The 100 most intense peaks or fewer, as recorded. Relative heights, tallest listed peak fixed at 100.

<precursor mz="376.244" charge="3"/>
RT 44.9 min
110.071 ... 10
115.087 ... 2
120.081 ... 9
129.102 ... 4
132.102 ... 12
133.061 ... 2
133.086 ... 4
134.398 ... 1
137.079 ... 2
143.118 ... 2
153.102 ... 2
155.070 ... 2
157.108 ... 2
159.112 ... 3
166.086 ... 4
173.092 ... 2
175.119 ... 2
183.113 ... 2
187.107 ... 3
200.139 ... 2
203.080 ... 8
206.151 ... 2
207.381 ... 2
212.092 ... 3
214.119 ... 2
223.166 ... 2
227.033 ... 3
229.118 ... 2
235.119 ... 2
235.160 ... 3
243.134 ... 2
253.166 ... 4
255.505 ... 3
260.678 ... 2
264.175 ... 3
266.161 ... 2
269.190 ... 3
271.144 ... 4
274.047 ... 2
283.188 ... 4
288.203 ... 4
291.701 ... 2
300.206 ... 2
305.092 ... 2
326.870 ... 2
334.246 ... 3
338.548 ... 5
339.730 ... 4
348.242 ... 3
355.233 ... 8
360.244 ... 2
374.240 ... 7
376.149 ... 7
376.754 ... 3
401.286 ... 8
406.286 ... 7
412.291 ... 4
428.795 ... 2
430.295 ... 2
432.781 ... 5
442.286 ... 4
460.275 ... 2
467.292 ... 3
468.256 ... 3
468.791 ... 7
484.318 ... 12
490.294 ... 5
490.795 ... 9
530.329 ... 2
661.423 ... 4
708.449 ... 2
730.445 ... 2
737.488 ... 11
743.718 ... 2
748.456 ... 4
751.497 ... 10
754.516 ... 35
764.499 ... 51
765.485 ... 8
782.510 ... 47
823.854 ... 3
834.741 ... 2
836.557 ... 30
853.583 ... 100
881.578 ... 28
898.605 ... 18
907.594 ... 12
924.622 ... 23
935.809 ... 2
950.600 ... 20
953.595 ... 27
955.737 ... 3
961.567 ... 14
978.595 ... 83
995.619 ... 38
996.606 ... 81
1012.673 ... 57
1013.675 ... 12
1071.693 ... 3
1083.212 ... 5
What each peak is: 132.102 = y1, 157.108 = b2²⁺, 235.160 = b3²⁺, 291.701 = b4²⁺, 348.242 = b5²⁺, 782.510 = b6, 881.578 = b7, 995.619 = b8, 229.118 = y2-NH3, 953.595 = y8-NH3, 283.188 = b4-NH3²⁺, 339.730 = b5-NH3²⁺, 764.499 = b6-H2O, 765.485 = b6-NH3, 432.781 = b7-NH3²⁺, 978.595 = b8-NH3, 754.516 = a6, 853.583 = a7
Leading candidate: RRRLLSVNI
ID confidence: high, 99%
Theoretical neutral mass: 1125.7095 Da | Bonds covered: 7 of 8 | From protein: Bifunctional glutamate/proline--tRNA ligase (EPRS1, P07814) | Residues: 1331-1339 | Measured neutral mass: 1125.710 Da

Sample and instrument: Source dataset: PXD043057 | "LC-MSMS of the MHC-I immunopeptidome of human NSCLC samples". Taxonomy: Homo sapiens. Sample conditions: material: lung tumor tissue; clinical group: non-small cell lung carcinoma; extract: MHC class I immunoprecipitation (W6/32), eluted peptides. The workflow contained no protease digestion step. The mass spectrometer was orbitrap.